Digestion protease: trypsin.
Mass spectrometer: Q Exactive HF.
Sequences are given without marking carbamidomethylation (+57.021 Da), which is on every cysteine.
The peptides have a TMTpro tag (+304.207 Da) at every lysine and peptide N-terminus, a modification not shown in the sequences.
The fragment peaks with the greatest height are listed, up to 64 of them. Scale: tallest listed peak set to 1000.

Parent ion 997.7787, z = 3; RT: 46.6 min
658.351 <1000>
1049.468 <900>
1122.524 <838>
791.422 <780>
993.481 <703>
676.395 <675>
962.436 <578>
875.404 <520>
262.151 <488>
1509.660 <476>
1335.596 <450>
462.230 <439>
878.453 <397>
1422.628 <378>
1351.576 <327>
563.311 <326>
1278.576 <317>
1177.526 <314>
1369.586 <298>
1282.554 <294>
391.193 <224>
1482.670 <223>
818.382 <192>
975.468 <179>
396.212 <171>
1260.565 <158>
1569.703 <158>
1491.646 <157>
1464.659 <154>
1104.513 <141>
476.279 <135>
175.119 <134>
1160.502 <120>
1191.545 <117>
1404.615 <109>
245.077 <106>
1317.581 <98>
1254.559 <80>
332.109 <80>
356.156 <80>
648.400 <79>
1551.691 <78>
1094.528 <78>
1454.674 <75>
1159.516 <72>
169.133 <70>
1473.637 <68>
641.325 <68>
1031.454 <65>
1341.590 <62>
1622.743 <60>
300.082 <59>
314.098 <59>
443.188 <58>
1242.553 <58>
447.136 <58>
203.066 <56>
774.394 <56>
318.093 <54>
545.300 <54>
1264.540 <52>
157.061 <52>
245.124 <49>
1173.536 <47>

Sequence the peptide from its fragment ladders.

Taking the precursor at m/z 997.7787 with its charge of 3+, we get a neutral mass of 2990.314 Da.

y fragments, read from the C-terminus, starting with one water and one proton (19.018):
y1 175.119: +156.101 = R
y2 262.151: +87.032 = S
y3 391.193: +129.042 = E
y4 462.230: +71.037 = A
y6 658.351: +196.121 = a gap that could be P + V
y7 818.382: +160.031 = C(+57.02)
y8 875.404: +57.022 = G
y9 962.436: +87.032 = S
y10 1049.468: +87.032 = S
y11 1177.526: +128.058 = Q
y12 1278.576: +101.050 = T
y13 1335.596: +57.020 = G
y14 1422.628: +87.032 = S
y15 1509.660: +87.032 = S
y16 1622.743: +113.083 = L/I
The last y ion falls 1368.58 short of MH+, which corresponds to a gap, not read here

Start at 1.007 (a proton) and follow the b series from the N-terminus:
b2 476.279: +475.272 = a gap that could be G + N, after taking off the terminal +304.21
b3 563.311: +87.032 = S
b4 676.395: +113.084 = L/I
b5 791.422: +115.027 = D
b6 878.453: +87.031 = S
b7 993.481: +115.028 = D
b8 1122.524: +129.043 = E
b9 1282.554: +160.030 = C(+57.02)
b10 1369.586: +87.032 = S
b11 1482.670: +113.084 = L/I
b12 1569.703: +87.033 = S

These steps get as far as <475.272>SLDSDECSLSSGTQSSGC<196.121>AESR, leaving the gaps open. L stands for leucine or isoleucine, which have the same mass.

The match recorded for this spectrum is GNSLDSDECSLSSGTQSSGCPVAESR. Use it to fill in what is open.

[TMTpro]-GN accounts for the 475.272 gap (calc. 475.272).
PV accounts for the 196.121 gap (calc. 196.121).
Whole peptide: calculated 2990.315 Da, measured 2990.314.

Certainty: 99%
Fragment matches:
- y1, 175.12
- internal-DS, 203.07
- internal-DE, 245.08
- y2-NH3, 245.12
- y2, 262.15
- internal-DSD-H2O, 300.08
- internal-SDE-H2O, 314.10
- internal-DSD, 318.09
- internal-SDE, 332.11
- y3, 391.19
- internal-DSDE, 447.14
- y4, 462.23
- b2, 476.28
- b3-H2O, 545.30
- b3, 563.31
- y6-NH3, 641.33
- a4, 648.40
- y6, 658.35
- b4, 676.40
- b5-NH3, 774.39
- b5, 791.42
- y7, 818.38
- y8, 875.40
- b6, 878.45
- y9, 962.44
- b7-H2O, 975.47
- b7, 993.48
- y10-H2O, 1031.45
- y10, 1049.47
- a8, 1094.53
- b8-H2O, 1104.51
- b8, 1122.52
- y11-H2O, 1159.52
- y11-NH3, 1160.50
- y11, 1177.53
- a9, 1254.56
- y12-H2O, 1260.57
- b9-H2O, 1264.54
- y12, 1278.58
- b9, 1282.55
- y13-H2O, 1317.58
- y13, 1335.60
- a10, 1341.59
- b10-H2O, 1351.58
- b10, 1369.59
- y14-H2O, 1404.62
- y14, 1422.63
- a11, 1454.67
- b11-H2O, 1464.66
- b11, 1482.67
- y15-H2O, 1491.65
- y15, 1509.66
- b12-H2O, 1551.69
- b12, 1569.70
- y16, 1622.74